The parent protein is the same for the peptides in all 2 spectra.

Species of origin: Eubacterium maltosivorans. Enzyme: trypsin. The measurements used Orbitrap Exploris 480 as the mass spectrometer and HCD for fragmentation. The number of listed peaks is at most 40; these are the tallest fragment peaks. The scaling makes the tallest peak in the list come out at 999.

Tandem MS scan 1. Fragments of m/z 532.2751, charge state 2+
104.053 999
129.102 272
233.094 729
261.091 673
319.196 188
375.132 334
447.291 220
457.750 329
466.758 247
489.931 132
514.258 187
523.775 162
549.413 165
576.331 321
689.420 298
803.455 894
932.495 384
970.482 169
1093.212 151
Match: MENLEKTAK
Estimated probability: 0.99
Labelled peaks:
104.053	imm. M
129.102	y1-H2O
233.094	a2
261.091	b2
319.196	y3
375.132	b3
447.291	y4
457.750	y8-H2O 2+
466.758	y8 2+
576.331	y5
689.420	y6
803.455	y7
932.495	y8

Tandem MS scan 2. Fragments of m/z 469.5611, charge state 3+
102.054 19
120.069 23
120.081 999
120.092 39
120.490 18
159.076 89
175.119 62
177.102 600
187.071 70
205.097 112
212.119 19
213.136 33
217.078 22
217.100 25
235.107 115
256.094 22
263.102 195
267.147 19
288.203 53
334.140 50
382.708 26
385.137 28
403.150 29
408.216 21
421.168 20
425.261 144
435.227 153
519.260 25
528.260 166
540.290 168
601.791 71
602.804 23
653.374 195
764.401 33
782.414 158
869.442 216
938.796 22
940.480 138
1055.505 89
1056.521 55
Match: GFFDASELDHLR
Estimated probability: 0.99
Labelled peaks:
102.054	imm. E
120.081	imm. F
159.076	int AS
175.119	y1
177.102	a2
187.071	int DA
205.097	b2
213.136	y3 2+
235.107	int FD-CO
263.102	int FD
288.203	y2
334.140	int FDA
382.708	y6-H2O 2+
421.168	int FDAS
425.261	y3
435.227	y7 2+
519.260	y9-H2O 2+
528.260	y9 2+
540.290	y4
601.791	y10 2+
653.374	y5
764.401	y6-H2O
782.414	y6
869.442	y7
940.480	y8
1055.505	y9

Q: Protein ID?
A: Transketolase (CPZ25_010845, A0A4P9C8J2).

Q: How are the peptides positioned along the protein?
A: MENLEKTAK (1-9), GFFDASELDHLR (79-90).

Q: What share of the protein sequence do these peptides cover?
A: Sequence coverage: 21/269 residues, 8%.